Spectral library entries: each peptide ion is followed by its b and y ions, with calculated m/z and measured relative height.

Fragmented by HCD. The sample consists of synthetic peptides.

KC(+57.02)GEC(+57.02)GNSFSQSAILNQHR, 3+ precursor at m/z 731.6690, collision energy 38
peak(175.1190, 100) <y1>
peak(667.3634, 90) <y5>
peak(938.5167, 73) <y8>
peak(780.4475, 73) <y6>
peak(554.2794, 61) <y4>
peak(851.4846, 47) <y7>
peak(893.3240, 30) <b8>
peak(440.2365, 28) <y3>
peak(312.1779, 25) <y2>
peak(1153.6073, 24) <y10>
peak(806.2920, 14) <b7>
peak(1040.3925, 14) <b9>
peak(475.1969, 13) <b4>
peak(426.2459, 10) <y7 2+>

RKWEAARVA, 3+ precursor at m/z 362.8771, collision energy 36
peak(487.2987, 100) <y5>
peak(416.2616, 73) <y4>
peak(616.3413, 39) <y6>
peak(285.2033, 33) <b2>
peak(345.2245, 20) <y3>
peak(236.1450, 11) <b3 2+>
peak(471.2827, 11) <b3>
peak(189.1234, 7) <y2>
peak(600.3253, 7) <b4>
peak(802.4206, 3) <y7>
peak(449.7539, 2) <b7 2+>
peak(300.6663, 2) <b4 2+>
peak(336.1848, 2) <b5 2+>
peak(671.3624, 2) <b5>
peak(742.3995, 1) <b6>
peak(371.7034, 1) <b6 2+>
peak(143.1053, 1) <b2 2+>

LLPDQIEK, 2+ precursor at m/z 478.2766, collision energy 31
peak(729.3777, 100) <y6>
peak(365.1925, 90) <y6 2+>
peak(227.1754, 20) <b2>
peak(632.3250, 11) <y5>
peak(517.2980, 9) <y4>
peak(147.1128, 7) <y1>
peak(389.2395, 3) <y3>
peak(276.1554, 3) <y2>
peak(842.4618, 3) <y7>
peak(421.7346, 2) <y7 2+>

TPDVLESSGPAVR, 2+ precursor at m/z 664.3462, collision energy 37
peak(915.4894, 100) <y9>
peak(802.4053, 92) <y8>
peak(314.1347, 90) <b3>
peak(673.3628, 79) <y7>
peak(1129.5848, 31) <y11>
peak(413.2031, 27) <b4>
peak(1014.5579, 27) <y10>
peak(586.3307, 23) <y6>
peak(175.1190, 22) <y1>
peak(199.1077, 22) <b2>
peak(499.2987, 18) <y5>
peak(442.2773, 9) <y4>
peak(526.2871, 4) <b5>
peak(1226.6376, 3) <y12>
peak(274.1874, 3) <y2>
peak(613.8224, 2) <y12 2+>
peak(345.2245, 1) <y3>
peak(742.3618, 1) <b7>